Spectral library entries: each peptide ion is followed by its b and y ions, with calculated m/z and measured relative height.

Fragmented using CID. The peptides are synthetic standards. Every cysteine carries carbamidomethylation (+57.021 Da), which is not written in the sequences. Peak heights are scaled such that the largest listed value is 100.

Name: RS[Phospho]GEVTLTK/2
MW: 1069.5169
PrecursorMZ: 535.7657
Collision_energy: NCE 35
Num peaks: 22
248.160 71 y2
255.589 3 b4^2+
281.184 20 y5^2+
305.123 10 b5^2+
324.107 55 b2
345.705 3 y6^2+
355.647 9 b6^2+
361.245 50 y3
374.216 7 y7^2+
381.128 6 b3
412.189 37 b7^2+
457.715 32 y8^2+
462.292 100 y4
510.171 88 b4
561.361 52 y5
609.239 50 b5
690.403 17 y6
710.287 13 b6
747.425 85 y7
823.371 38 b7
914.423 8 y8
924.419 40 b8

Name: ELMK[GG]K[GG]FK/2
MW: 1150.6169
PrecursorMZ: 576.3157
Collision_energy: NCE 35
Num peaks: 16
243.134 13 b2
294.181 23 y2
308.660 1 b4^2+
374.174 9 b3
389.732 14 y4^2+
429.729 4 b5^2+
455.252 100 y5^2+
503.263 21 b6^2+
511.794 20 y6^2+
536.319 70 y3
616.312 9 b4
778.457 36 y4
858.450 10 b5
909.497 22 y5
1005.519 21 b6
1022.582 3 y6

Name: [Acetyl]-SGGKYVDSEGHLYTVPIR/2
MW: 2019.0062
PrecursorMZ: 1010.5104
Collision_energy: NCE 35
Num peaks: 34
372.188 2 b4
385.256 48 y3
483.214 2 b9^2+
484.324 16 y4
511.725 1 b10^2+
535.251 26 b5
585.372 30 y5
634.320 16 b6
636.341 3 y11^2+
693.854 3 y12^2+
748.435 69 y6
749.346 66 b7
818.386 5 b15^2+
824.920 17 y14^2+
836.378 7 b8
861.519 39 y7
888.968 6 y15^2+
917.478 7 y16^2+
945.989 8 y17^2+
965.421 4 b9
998.578 17 y8
1022.443 2 b10
1055.600 54 y9
1159.501 22 b11
1184.642 19 y10
1271.674 89 y11
1272.585 100 b12
1386.701 50 y12
1435.649 18 b13
1485.770 31 y13
1536.697 7 b14
1635.765 37 b15
1648.833 19 y14
1845.902 6 b17

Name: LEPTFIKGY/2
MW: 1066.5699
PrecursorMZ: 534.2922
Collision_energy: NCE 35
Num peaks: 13
182.081 2 y1
239.103 1 y2
243.134 21 b2
367.198 2 y3
413.229 100 y7^2+
415.245 1 b7^2+
443.755 2 b8^2+
480.282 2 y4
588.303 1 b5
627.350 2 y5
701.387 2 b6
825.451 52 y7
886.503 2 b8